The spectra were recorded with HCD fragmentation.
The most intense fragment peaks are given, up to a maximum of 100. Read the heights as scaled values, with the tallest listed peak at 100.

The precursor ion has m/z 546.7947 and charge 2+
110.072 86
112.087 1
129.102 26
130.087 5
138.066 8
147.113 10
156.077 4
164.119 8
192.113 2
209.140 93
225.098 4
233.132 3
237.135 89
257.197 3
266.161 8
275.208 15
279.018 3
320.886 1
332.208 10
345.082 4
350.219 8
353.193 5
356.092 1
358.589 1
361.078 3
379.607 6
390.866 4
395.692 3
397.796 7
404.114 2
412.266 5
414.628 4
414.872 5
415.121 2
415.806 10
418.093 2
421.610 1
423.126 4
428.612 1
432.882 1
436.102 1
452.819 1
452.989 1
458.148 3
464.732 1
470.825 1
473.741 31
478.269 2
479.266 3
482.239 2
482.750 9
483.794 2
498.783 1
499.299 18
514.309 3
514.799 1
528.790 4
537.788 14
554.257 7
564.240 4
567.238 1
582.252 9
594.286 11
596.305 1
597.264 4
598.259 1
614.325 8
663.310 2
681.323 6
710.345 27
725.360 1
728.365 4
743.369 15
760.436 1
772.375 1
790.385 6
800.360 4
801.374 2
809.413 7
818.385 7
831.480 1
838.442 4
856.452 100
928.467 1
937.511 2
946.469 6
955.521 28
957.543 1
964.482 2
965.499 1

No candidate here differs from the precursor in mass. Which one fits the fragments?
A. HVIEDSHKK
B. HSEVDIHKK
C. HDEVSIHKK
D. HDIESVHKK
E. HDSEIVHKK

Answer: A
Matches among the b and y ions: 17 for A, 10 for B, 9 for C, 10 for D and 10 for E.

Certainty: 0.99
Peaks accounted for: y_7+ (856.452) | a_2+ (209.140) | b_2+ (237.135) | Imm-H (110.072) | b_8++ (473.741) | y_8+ (955.521) | y_1-H2O+ (129.102) | y_4+ (499.299) | y_2+ (275.208) | y_6+ (743.369) | prec-H2O++ (537.788) | b_5+ (594.286) | b_3-H2O+ (332.208) | y_1+ (147.113) | y_5+ (614.325) | b_3+ (350.219) | int(HK) (266.161) | b_7+ (818.385) | b_6+ (681.323) | a_7+ (790.385) | b_8+ (946.469) | y_1-NH3+ (130.087) | int(SHK) (353.193) | y_3+ (412.266) | y_7-H2O+ (838.442) | int(SH) (225.098) | y_2-H2O+ (257.197) | b_4+ (479.266) | b_6-H2O+ (663.310) | y_8++ (478.269) | y_8-H2O+ (937.511) | b_8-H2O++ (464.732) | y_6-H2O+ (725.360) | b_8-H2O+ (928.467)